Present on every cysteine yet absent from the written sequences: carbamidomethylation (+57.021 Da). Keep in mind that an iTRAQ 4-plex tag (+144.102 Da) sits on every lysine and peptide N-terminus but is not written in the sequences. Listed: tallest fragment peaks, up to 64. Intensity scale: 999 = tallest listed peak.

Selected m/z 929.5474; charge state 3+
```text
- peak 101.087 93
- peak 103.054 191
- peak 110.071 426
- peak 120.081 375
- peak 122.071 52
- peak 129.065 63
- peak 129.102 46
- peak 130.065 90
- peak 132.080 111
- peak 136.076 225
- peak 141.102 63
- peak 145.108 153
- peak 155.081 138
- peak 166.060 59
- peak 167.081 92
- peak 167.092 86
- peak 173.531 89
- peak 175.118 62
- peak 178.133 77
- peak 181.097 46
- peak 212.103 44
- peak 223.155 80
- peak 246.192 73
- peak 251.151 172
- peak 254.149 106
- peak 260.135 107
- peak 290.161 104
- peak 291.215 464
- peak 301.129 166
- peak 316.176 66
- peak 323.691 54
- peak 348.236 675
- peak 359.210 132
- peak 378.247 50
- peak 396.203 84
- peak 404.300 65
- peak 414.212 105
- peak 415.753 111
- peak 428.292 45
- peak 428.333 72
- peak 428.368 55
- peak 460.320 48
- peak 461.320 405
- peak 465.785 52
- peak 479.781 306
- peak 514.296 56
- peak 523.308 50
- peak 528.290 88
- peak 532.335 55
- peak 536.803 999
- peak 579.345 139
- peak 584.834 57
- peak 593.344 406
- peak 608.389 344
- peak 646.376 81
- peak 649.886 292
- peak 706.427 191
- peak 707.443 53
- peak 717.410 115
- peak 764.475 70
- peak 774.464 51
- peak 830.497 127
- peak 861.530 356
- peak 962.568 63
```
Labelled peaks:
* 110.071 = imm. H
* 120.081 = imm. F
* 136.076 = imm. Y
* 145.108 = intact tag
* 155.081 = internal PG
* 223.155 = internal HL-CO
* 251.151 = internal HL
* 254.149 = internal PGV
* 260.135 = b1
* 291.215 = y1
* 301.129 = internal YH
* 323.691 = b3^2
* 348.236 = y2
* 359.210 = b4^2
* 414.212 = internal LYH
* 415.753 = b5^2
* 461.320 = y3
* 479.781 = b6^2
* 528.290 = b7-NH3^2
* 532.335 = b2
* 536.803 = b7^2
* 584.834 = b8-NH3^2
* 593.344 = b8^2
* 608.389 = y4
* 646.376 = b3
* 649.886 = b9^2
* 706.427 = b10^2
* 717.410 = b4
* 764.475 = y6
* 830.497 = b5
* 861.530 = y7
Peptide matches: {"DKNALQNIILYHLTPGVFIGK": "99%"}
Formula: C122[13C]9H212N31[15N]3O32
Calculated monoisotopic mass: 2785.6220 Da
Precursor mass error: -0.6 ppm
Share of listed intensity explained: 76%
Cleavages seen: 16 of 20
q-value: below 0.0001
Source protein: Periostin (POSTN, Q15063)
Residues: 555-575
Protein's organism: Homo sapiens
Residues whose order the peaks leave open: Y11-T14, G16-V17

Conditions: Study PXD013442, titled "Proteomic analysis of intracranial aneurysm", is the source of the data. Sample species: Homo sapiens. Experimental condition: material: brain vessel tissue; groups in itraq mix: control and three intracranial aneurysm subgroups (pooled). The digest was prepared with trypsin. Mass spectrometer: LTQ Orbitrap. Fragmentation method: HCD.